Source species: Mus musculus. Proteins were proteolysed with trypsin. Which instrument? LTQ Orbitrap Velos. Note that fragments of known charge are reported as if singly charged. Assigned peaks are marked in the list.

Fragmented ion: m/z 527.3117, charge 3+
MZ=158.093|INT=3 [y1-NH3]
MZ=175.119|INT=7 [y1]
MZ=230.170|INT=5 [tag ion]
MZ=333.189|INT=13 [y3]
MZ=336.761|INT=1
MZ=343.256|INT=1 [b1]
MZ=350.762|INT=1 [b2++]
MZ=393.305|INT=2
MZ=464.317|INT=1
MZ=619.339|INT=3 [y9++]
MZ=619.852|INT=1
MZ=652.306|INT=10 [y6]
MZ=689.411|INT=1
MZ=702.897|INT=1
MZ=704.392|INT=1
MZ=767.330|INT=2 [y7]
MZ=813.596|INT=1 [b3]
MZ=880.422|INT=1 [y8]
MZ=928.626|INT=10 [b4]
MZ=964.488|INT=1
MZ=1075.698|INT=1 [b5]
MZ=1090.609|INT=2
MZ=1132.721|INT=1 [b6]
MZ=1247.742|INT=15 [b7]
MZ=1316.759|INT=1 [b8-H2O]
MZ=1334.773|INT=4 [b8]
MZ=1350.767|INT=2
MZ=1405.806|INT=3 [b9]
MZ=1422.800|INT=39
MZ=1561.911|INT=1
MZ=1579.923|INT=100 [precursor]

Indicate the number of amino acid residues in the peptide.
Length: 10 residues.

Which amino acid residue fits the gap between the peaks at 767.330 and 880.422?
Subtraction gives 113.092, which matches the residue mass of leucine or isoleucine (L/I) (113.084).

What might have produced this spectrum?
(+229.16)-LK(+229.16)IDFGDSAR
Match confidence: 99%

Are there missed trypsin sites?
1 (after K2).

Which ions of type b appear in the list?
b1, b2, b3, b4, b5, b6, b7, b8 and b9.